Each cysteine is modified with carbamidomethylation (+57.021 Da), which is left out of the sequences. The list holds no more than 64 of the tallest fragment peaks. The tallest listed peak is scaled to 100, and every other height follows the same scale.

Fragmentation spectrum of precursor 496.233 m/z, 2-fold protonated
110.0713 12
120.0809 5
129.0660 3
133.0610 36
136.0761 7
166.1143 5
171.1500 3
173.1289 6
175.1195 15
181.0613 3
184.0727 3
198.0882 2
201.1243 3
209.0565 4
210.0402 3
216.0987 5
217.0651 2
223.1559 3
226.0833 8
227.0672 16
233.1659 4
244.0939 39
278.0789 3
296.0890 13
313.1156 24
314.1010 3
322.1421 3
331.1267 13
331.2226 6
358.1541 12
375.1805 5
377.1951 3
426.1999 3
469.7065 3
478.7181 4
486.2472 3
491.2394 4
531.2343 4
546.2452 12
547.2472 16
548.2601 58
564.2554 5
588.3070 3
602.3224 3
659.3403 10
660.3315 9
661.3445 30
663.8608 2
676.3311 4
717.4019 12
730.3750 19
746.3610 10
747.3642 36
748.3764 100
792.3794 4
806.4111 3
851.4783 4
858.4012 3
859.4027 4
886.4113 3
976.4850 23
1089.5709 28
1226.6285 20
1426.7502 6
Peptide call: NESRNESR
Probability correct: 0.30
Other contenders: ENSLQEDR isolated at M+1 (confidence 0.10); something else (confidence 0.60)
Observed mass: 990.451 Da
Explained peaks (best match):
175.12: y1
216.10: a2
226.08: b2-H2O
227.07: b2-NH3
244.09: b2
313.12: b3-H2O
314.10: b3-NH3
331.13: b3
661.34: y5
730.38: y6-H2O
748.38: y6
859.40: y7-H2O

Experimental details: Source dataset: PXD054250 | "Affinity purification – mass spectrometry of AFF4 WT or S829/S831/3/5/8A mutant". The sample under study is from Homo sapiens. Protein cleavage by trypsin. Which instrument? Orbitrap Fusion Lumos. The peak lists were processed by MaxQuant, which moves fragments of known charge to their 1+ m/z.